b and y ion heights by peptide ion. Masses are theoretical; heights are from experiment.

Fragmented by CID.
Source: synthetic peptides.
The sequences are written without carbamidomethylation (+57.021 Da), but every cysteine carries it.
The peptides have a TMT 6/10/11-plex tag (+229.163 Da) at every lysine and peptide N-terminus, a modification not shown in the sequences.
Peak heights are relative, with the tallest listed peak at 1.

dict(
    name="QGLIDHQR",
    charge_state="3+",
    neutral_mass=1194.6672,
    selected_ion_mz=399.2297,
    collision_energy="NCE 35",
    peakList=[(175.12,0.14,"y_1"),(220.62,0.46,"y_3^2"),(278.14,0.24,"y_4^2"),(303.18,0.29,"y_2"),(334.68,0.33,"y_5^2"),(358.23,0.05,"b_1"),(391.22,0.11,"y_6^2"),(415.25,0.38,"b_2"),(419.73,0.03,"y_7^2"),(440.24,0.38,"y_3"),(447.26,0.15,"b_6^2"),(511.29,0.15,"b_7^2"),(528.33,1.00,"b_3"),(555.26,0.76,"y_4"),(641.42,0.16,"b_4"),(668.35,0.19,"y_5"),(756.45,0.24,"b_5")]
)

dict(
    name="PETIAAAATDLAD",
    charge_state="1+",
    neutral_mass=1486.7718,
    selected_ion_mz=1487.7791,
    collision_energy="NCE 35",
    peakList=[(456.27,0.07,"b_2"),(557.31,0.16,"b_3"),(670.40,0.28,"b_4"),(741.43,0.42,"b_5"),(812.47,0.60,"b_6"),(883.51,0.59,"b_7"),(954.55,0.46,"b_8"),(1055.59,0.21,"b_9"),(1170.62,1.00,"b_10"),(1283.70,0.59,"b_11"),(1354.74,0.67,"b_12")]
)

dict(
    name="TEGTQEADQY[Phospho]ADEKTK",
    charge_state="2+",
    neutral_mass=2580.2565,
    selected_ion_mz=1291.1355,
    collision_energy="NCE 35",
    peakList=[(376.28,0.06,"y_1"),(460.26,0.06,"b_2"),(477.32,0.03,"y_2"),(517.28,0.03,"b_3"),(618.33,0.08,"b_4"),(746.39,0.08,"b_5"),(834.58,0.22,"y_3"),(875.43,0.24,"b_6"),(918.45,0.02,"y_11^2"),(946.47,0.23,"b_7"),(963.62,0.90,"y_4"),(1033.00,0.02,"y_13^2"),(1052.98,0.05,"b_14^2"),(1061.49,1.00,"b_8"),(1078.65,0.12,"y_5"),(1103.50,0.02,"b_15^2"),(1149.69,0.10,"y_6"),(1189.55,0.11,"b_9"),(1392.72,0.04,"y_7"),(1432.58,0.05,"b_10"),(1503.62,0.53,"b_11"),(1520.78,0.31,"y_8"),(1618.65,0.45,"b_12"),(1635.80,0.11,"y_9"),(1706.84,0.15,"y_10"),(1747.69,0.06,"b_13"),(1835.88,0.03,"y_11")]
)

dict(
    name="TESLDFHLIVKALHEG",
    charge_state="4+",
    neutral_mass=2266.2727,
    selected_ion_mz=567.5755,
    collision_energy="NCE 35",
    peakList=[(205.08,0.01,"y_2"),(295.18,0.01,"y_6^3"),(342.14,0.10,"y_3"),(442.26,0.03,"y_6^2"),(449.28,0.17,"y_10^3"),(455.22,0.02,"y_4"),(460.26,0.03,"b_2"),(491.80,0.06,"y_7^2"),(498.30,1.00,"y_11^3"),(526.26,0.04,"y_5"),(530.27,0.33,"b_7^2"),(536.64,0.06,"y_12^3"),(547.29,0.06,"b_3"),(548.34,0.32,"y_8^2"),(581.35,0.11,"b_11^3"),(586.81,0.18,"b_8^2"),(603.35,0.02,"y_14^3"),(604.88,0.88,"y_9^2"),(643.35,0.44,"b_9^2"),(660.38,0.03,"b_4"),(673.41,0.10,"y_10^2"),(688.41,0.39,"b_14^3"),(692.89,0.02,"b_10^2"),(746.95,0.01,"y_11^2"),(775.40,0.51,"b_5"),(804.46,0.02,"y_12^2"),(922.47,0.12,"b_6"),(963.58,0.02,"b_13^2")]
)

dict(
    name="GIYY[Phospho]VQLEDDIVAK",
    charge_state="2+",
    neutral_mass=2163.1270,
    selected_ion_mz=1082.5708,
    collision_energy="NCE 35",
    peakList=[(376.28,0.17,"y_1"),(400.28,0.08,"b_2"),(447.31,0.18,"y_2"),(546.38,0.10,"y_3"),(563.34,0.08,"b_3"),(630.36,0.01,"y_9^2"),(659.47,0.26,"y_4"),(679.89,0.01,"y_10^2"),(774.49,0.30,"y_5"),(801.40,0.03,"y_11^2"),(806.37,0.16,"b_4"),(882.94,0.02,"y_12^2"),(889.52,0.19,"y_6"),(905.44,0.22,"b_5"),(939.48,0.04,"y_13^2"),(1018.56,0.47,"y_7"),(1033.50,1.00,"b_6"),(1131.65,0.14,"y_8"),(1146.58,0.16,"b_7"),(1259.70,0.12,"y_9"),(1275.62,0.15,"b_8"),(1358.77,0.11,"y_10"),(1390.65,0.25,"b_9"),(1505.68,0.24,"b_10"),(1601.80,0.07,"y_11"),(1618.76,0.09,"b_11"),(1717.83,0.12,"b_12"),(1764.87,0.08,"y_12"),(1788.87,0.08,"b_13"),(1877.95,0.01,"y_13")]
)

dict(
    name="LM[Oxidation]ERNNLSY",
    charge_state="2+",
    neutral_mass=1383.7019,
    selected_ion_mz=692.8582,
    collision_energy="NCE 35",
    peakList=[(502.26,0.33,"b_6^2"),(558.81,0.67,"b_7^2"),(602.32,1.00,"b_8^2"),(619.33,0.33,"b_3"),(766.38,0.33,"y_6")]
)